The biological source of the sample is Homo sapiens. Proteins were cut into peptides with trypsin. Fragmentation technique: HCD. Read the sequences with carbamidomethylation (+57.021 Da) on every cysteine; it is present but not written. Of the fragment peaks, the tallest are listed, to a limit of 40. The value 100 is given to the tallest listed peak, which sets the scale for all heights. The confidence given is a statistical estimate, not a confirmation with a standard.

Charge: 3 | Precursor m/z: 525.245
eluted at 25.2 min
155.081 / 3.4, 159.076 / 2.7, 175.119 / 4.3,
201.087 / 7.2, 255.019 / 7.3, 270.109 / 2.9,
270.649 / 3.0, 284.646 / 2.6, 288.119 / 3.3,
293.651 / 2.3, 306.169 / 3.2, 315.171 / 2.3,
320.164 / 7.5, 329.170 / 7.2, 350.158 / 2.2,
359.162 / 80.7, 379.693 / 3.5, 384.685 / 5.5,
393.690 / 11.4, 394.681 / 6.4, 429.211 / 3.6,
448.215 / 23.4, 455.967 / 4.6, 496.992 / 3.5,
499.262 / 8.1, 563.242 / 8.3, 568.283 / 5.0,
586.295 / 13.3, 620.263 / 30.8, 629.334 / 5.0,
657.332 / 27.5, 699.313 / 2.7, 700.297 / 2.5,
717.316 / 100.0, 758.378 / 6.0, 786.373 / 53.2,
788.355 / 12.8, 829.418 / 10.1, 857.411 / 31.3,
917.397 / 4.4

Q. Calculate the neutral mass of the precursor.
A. By the relation M = (m/z − 1.00728) × 3, M is 1572.713 Da.

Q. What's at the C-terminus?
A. R, that is, arginine.

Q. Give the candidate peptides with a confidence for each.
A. SRSPASAEAPGDSGER [almost certain, 99%]

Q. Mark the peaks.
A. [(717.316, "y7+"), (359.162, "y7++"), (786.373, "b8+"), (857.411, "b9+"), (620.263, "y6+"), (657.332, "b7+"), (448.215, "y4+"), (586.295, "b6+"), (788.355, "y8+"), (393.690, "b8++"), (829.418, "a9+"), (563.242, "y5+"), (499.262, "b5+"), (320.164, "b7-H2O++"), (201.087, "internal-AE"), (329.170, "b7++"), (394.681, "y8++"), (758.378, "a8+"), (384.685, "b8-H2O++"), (629.334, "a7+"), (568.283, "b6-H2O+"), (917.397, "y9+"), (175.119, "y1+"), (429.211, "b9++"), (155.081, "internal-PG"), (288.119, "internal-SAE"), (270.109, "internal-PGD"), (699.313, "y7-H2O+"), (159.076, "internal-AS"), (284.646, "b6-H2O++"), (293.651, "b6++"), (350.158, "y7-H2O++")]

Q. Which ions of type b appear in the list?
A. b5, b6, b7, b8 and b9.

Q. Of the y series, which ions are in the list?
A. y1, y4, y5, y6, y7, y8 and y9.